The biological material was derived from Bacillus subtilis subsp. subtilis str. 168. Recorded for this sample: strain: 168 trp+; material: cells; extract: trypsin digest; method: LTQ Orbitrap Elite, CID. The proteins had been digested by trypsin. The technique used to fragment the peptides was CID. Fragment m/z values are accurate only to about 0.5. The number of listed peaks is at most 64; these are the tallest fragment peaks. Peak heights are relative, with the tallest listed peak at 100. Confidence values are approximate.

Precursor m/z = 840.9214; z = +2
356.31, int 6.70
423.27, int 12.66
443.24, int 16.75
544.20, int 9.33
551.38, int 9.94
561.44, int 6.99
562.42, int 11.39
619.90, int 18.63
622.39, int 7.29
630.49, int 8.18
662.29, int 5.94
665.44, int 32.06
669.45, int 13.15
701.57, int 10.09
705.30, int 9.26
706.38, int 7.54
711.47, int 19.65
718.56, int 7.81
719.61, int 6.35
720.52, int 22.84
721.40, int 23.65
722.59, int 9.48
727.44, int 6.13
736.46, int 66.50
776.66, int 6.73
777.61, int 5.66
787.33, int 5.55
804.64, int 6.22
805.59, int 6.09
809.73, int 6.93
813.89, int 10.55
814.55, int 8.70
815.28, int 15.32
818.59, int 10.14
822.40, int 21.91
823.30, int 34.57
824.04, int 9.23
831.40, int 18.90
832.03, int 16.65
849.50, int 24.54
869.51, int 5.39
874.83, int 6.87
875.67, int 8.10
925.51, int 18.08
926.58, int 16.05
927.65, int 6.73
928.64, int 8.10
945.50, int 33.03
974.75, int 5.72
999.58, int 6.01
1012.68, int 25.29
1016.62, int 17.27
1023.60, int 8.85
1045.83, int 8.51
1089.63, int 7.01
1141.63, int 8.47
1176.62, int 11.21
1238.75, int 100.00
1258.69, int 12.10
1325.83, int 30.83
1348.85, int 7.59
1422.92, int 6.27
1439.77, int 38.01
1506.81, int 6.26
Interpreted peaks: y3 +FTR = 423.27; y4 +Q = 551.38; y5 +N = 665.44; y6 +A = 736.46; y7 +I = 849.50; y8 +Y = 1012.68; y9 +E = 1141.63; y10 +P = 1238.75; y10(2+) = 619.90; y11 +S = 1325.83; y12 +N = 1439.77; y12(2+) = 720.52; b3 +(+57.02)-ALN = 356.31; b4 +S = 443.24; b6 +PE = 669.45; b8 +YI = 945.50; b9 +A = 1016.62; b11 +NQ = 1258.69; b13 +FT = 1506.81; y6-H2O = 718.56; y9-H2O(2+) = 562.42; y12-H2O(2+) = 711.47; b7-H2O = 814.55; b9-NH3 = 999.58; precursor-H2O(2+) = 832.03
Leading candidate: (+57.02)-ALNSPEYIANQFTR [moderate]
Neutral mass: 1679.828 Da